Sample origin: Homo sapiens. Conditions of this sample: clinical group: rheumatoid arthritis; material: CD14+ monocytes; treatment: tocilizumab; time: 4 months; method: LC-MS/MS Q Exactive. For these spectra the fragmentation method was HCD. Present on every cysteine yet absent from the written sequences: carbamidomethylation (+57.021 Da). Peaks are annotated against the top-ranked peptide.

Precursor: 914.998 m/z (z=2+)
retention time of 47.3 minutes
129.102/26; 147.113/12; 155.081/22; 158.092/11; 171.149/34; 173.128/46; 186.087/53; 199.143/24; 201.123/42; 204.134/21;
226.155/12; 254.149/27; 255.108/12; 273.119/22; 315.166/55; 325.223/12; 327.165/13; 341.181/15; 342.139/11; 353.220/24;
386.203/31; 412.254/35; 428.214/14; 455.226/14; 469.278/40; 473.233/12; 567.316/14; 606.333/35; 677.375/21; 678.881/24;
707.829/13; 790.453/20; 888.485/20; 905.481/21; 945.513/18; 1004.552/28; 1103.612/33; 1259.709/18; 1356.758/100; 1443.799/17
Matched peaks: 147.113: y1, 412.254: y4, 469.278: y5, 606.333: y6, 677.375: y7, 790.453: y8, 905.481: y9, 1004.552: y10, 1103.612: y11, 1259.709: y13, 1356.758: y14, 678.881: y14 2+, 1443.799: y15, 201.123: b2, 315.166: b3, 386.203: b4, 473.233: b5, 129.102: y1-H2O, 455.226: b5-H2O, 173.128: a2, 155.081: internal PG, 158.092: internal NA-CO, 171.149: internal VV-CO, 186.087: internal NA, 199.143: internal VV, 254.149: internal PGV, 255.108: internal NAS-H2O, 273.119: internal NAS, 341.181: internal SPGV, 353.220: internal PGVV, 567.316: internal PGVVVD
Assignment: SINASPGVVVDIAHGPPAK
How sure: 0.99
Other candidates: n/a
Modified residues: none
Theoretical neutral mass: 1827.9843 Da
From protein: Protein-arginine deiminase type-4 (PADI4, Q9UM07)
Organism: Homo sapiens